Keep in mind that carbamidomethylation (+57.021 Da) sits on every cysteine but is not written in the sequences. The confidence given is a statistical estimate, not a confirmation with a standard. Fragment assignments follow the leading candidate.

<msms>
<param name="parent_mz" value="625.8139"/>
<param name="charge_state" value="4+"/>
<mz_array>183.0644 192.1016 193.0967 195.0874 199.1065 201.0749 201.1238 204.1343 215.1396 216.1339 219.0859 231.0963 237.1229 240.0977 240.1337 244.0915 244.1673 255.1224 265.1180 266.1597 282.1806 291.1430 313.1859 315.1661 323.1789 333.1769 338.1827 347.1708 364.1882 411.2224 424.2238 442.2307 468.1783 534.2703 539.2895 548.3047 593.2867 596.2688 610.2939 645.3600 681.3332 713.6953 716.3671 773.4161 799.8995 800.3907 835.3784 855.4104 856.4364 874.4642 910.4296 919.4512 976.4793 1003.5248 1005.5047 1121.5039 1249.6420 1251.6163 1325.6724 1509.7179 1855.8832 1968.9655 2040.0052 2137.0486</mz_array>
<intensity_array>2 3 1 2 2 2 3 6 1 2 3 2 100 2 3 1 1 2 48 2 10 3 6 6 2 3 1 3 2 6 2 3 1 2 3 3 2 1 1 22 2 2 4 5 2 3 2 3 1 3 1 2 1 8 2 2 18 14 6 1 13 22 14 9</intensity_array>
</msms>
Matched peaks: y2+ 204.13, y3+ 333.18, y5+ 548.30, y6++ 323.18, y8+ 773.42, y9+ 874.46, y13+ 1325.67, y16++ 799.90, y19+ 1968.97, y21+ 2137.05, b2+ 265.12, b3+ 364.19, b6+ 645.36, b18+ 1855.88, y3-H2O+ 315.17, y19-NH3++ 976.48, b16-H2O++ 855.41, a2+ 237.12, int(GH) 195.09, int(SK) 216.13, int(ET) 231.10, int(ADG) 244.09, int(HK) 266.16, int(PAL) 282.18, int(PSK) 313.19, int(PALE) 411.22, int(ALEQ) 442.23
Proposed peptide: TYVPALEQSADGHKETGAPSKEGK
Est. probability: 0.99
Other contenders: -
Elemental formula: C107H170N30O39 | Calculated monoisotopic mass: 2499.2241 Da | Protein: RNA-binding protein 10 (RBM10, P98175) | Precursor neutral mass: 2499.226 Da

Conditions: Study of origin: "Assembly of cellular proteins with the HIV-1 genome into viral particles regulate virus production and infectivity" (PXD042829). Derived from Homo sapiens. Conditions of this sample: strain: SupT1; material: Flag immunoprecipitate from cell lysate. The digesting enzyme was trypsin. Which instrument? Q Exactive. Fragment peaks have been charge-reduced to 1+ wherever their charge could be determined.